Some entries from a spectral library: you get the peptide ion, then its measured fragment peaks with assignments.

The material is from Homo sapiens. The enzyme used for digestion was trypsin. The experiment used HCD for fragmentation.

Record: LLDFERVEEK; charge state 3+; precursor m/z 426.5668
	101.072	333
	102.056	167 [imm(E)]
	110.072	154
	120.082	591 [imm(F)]
	129.067	215
	129.103	978 [y1-H2O]
	130.066	91
	130.087	577 [y1-NH3]
	136.076	315
	147.114	761 [y1]
	159.092	126
	171.150	408
	173.129	117
	175.087	92
	183.114	110
	185.057	83
	187.108	101
	199.145	88
	199.182	793 [a2]
	201.125	255 [internal LD-CO]
	202.083	122
	203.067	74
	204.135	87
	215.140	83
	227.176	151 [b2]
	229.119	139 [internal LD]
	235.108	368 [internal DF-CO]
	240.135	121
	244.094	72
	258.146	465 [y2-H2O]
	260.198	71
	263.103	99 [internal DF]
	275.119	207
	276.157	317 [y2]
	291.170	83
	297.158	89
	303.114	72
	315.168	148
	373.189	119
	387.192	79 [y3-H2O]
	401.228	88
	449.216	97
	457.772	80
	468.746	543 [y7²⁺]
	526.259	999 [y8²⁺]
	548.248	82 [internal DFER]
	565.313	71
	579.331	92
	582.801	514 [y9²⁺]
	650.365	254
	661.329	135
	680.342	201
	748.364	93
	763.450	352
	772.396	78
	776.361	308
	789.407	130 [y6]
	790.387	138
	877.402	93
	889.445	155
	905.400	199
	936.480	142 [y7]
	1018.487	92
	1051.511	110 [y8]
Estimated probability: 0.99